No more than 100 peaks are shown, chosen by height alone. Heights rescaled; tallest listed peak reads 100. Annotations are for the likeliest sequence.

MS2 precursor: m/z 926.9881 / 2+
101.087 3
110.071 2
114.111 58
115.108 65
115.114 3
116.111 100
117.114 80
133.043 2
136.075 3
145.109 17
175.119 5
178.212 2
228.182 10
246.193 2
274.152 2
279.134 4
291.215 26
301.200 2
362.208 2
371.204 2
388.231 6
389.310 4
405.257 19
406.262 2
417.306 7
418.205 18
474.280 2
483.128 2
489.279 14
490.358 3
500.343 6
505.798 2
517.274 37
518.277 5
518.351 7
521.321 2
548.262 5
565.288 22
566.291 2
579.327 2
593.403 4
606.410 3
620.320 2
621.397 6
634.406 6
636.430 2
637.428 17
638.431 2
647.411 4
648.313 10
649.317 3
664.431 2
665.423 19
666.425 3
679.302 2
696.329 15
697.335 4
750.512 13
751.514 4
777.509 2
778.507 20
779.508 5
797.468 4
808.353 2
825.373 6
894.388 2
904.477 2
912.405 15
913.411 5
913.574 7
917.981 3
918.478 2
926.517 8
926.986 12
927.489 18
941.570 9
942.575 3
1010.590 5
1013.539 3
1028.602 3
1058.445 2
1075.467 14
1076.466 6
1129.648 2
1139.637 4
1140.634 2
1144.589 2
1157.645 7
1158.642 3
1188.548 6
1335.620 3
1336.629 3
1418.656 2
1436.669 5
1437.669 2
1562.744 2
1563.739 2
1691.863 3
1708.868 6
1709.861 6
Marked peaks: 114.111 [reporter], 115.108 [reporter], 115.114 [reporter], 116.111 [reporter], 117.114 [reporter], 133.043 [C(cam) immonium], 136.075 [Y immonium], 145.109 [cleaved tag], 291.215 [y1], 362.208 [int. TFL], 388.231 [y2-17], 389.310 [a1], 405.257 [y2], 406.262 [y2 isotope], 417.306 [b1], 490.358 [a2], 500.343 [b2-18], 505.798 [b6-18^2+], 518.351 [b2], 548.262 [y3-17], 565.288 [y3], 566.291 [y3 isotope], 579.327 [b7^2+], 637.428 [a3], 638.431 [a3 isotope], 647.411 [b3-18], 665.423 [b3], 666.425 [b3 isotope], 679.302 [y4-17], 696.329 [y4], 697.335 [y4 isotope], 750.512 [a4], 751.514 [a4 isotope], 778.507 [b4], 779.508 [b4 isotope], 808.353 [y5-17], 825.373 [y5], 894.388 [y6-18], 912.405 [y6], 913.411 [y6 isotope], 913.574 [a5], 917.981 [p-18^2+], 918.478 [p-18^2+ isotope], 926.986 [p^2+], 927.489 [p^2+ isotope], 941.570 [b5], 942.575 [b5 isotope], 1010.590 [b6-18], 1028.602 [b6], 1058.445 [y7-17], 1075.467 [y7], 1076.466 [y7 isotope], 1129.648 [a7], 1139.637 [b7-18], 1140.634 [b7-18 isotope], 1157.645 [b7], 1158.642 [b7 isotope], 1188.548 [y8], 1335.620 [y9], 1336.629 [y9 isotope], 1418.656 [y10-18], 1436.669 [y10], 1437.669 [y10 isotope]
Ranked matches:
- [iTRAQ4plex]-K[iTRAQ4plex]TFLYSEMC[Carbamidomethyl]NK[iTRAQ4plex] (0.99)
Formula: C74[13C]9H133N18[15N]3O22S2
Monoisotopic mass: 1851.9588 Da
Precursor error: +1.5 ppm
Backbone bonds with an ion: 10 of 10
Organism: Mus musculus
Measured neutral mass: 1851.962 Da

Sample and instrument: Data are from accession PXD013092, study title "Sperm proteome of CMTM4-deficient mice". Sample: Mus musculus. Experimental condition: material: sperm; itraq mix: Cmtm4 knockout and wild type. Digested with trypsin. Acquisition instrument: Q Exactive.